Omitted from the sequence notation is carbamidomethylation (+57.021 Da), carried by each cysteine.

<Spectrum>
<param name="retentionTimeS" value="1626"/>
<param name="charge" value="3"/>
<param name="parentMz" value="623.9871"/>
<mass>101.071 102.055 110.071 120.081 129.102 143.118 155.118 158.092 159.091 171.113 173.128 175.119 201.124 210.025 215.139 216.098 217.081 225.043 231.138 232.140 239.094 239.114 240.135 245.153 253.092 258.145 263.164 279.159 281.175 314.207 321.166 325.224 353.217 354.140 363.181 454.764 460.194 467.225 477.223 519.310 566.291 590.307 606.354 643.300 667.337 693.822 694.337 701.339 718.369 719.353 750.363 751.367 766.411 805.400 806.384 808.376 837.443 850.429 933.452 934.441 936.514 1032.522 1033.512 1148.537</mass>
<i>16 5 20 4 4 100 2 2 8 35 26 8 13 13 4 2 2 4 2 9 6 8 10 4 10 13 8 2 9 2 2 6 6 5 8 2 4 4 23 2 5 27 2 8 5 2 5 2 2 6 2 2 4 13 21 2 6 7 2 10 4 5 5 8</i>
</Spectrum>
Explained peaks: immonium Q (101.071); immonium H (110.071); a2 (143.118); y1-NH3 (158.092); b2 (171.113); internal-LS-CO (173.128); y1 (175.119); internal-LS (201.124); internal-LT (215.139); internal-QS (216.098); internal-SQ(deam) (217.081); y2 (232.140); y4 2+ (239.114); b3-H2O (240.135); internal-HD (253.092); b3 (258.145); internal-LSI (314.207); b4-H2O (353.217); internal-THD (354.140); y3 (363.181); y4-NH3 (460.194); internal-LTHD (467.225); y4 (477.223); y5 (590.307); y11 2+ (643.300); y12 2+ (693.822); y6 (719.353); y13 2+ (750.363); y7 (806.384); b8 (837.443); y15 2+ (850.429); y8 (934.441); b9 (936.514); y9 (1033.512); y10 (1148.537)
Match: GLSILTHDVQSQ(deam)LNMGR (0.50) / GLSILTHDVQ(deam)SQLNMGR (0.50)
From protein: Talin rod domain-containing protein 1 (TLNRD1, Q9H1K6)
Residues: 88-104
Species: Homo sapiens

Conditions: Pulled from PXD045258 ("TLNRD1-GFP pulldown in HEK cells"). Sample from Homo sapiens. Recorded for this sample: strain: HEK293T; material: cell lysate; genotype: transient expression of GFP-TLNRD1; treatment: GFP-TLNRD1 bait; medium: DMEM with 10% fetal bovine serum; extract: GFP-Trap pulldown. Peptides were produced with trypsin as the protease. Instrument: Orbitrap Fusion Lumos (fragmentation by HCD).